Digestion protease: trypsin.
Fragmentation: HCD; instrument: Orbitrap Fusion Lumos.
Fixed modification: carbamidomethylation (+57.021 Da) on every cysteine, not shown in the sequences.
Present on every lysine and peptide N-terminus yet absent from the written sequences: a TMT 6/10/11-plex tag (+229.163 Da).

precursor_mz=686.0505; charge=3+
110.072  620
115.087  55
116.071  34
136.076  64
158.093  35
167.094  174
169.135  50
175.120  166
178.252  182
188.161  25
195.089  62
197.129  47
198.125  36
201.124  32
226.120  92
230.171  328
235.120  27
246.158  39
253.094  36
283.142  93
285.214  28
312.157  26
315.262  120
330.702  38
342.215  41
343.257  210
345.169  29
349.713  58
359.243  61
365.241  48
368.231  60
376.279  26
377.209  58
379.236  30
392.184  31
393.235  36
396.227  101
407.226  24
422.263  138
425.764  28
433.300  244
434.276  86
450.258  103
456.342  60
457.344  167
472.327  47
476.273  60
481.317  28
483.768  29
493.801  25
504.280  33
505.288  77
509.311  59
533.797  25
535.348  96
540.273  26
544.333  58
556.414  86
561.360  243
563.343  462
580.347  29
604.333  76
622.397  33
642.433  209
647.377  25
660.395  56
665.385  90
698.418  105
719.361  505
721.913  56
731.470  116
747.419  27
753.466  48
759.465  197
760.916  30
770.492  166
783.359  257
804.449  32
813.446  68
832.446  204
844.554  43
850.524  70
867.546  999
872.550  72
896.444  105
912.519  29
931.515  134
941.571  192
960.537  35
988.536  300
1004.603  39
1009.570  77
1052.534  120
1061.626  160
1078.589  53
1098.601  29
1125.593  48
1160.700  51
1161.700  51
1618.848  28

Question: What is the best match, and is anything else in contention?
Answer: M[Oxidation]YQDIVGHPQGLILAR, almost certain, 99%

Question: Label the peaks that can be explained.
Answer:
ion	m/z
imm(H)	110.072
imm(Y)	136.076
y1-NH3	158.093
y1	175.120
cleaved tag	230.171
y2	246.158
int. PQG	283.142
y3-NH3	342.215
y3	359.243
b1	377.209
int. PQGL	396.227
y8-NH3++	425.764
y8++	434.276
y4	472.327
b2-CH4SO	476.273
int. PQGLI	509.311
b2	540.273
b3-CH4SO	604.333
int. PQGLIL	622.397
y6	642.433
b4-CH4SO	719.361
y7-NH3	753.466
y7	770.492
b4	783.359
b5-CH4SO	832.446
y8-NH3	850.524
y8	867.546
b5	896.444
b6-CH4SO	931.515
b7-CH4SO	988.536
y9	1004.603
b7	1052.534
y10	1061.626
b8-CH4SO	1125.593
y11	1160.700
y11 13C	1161.700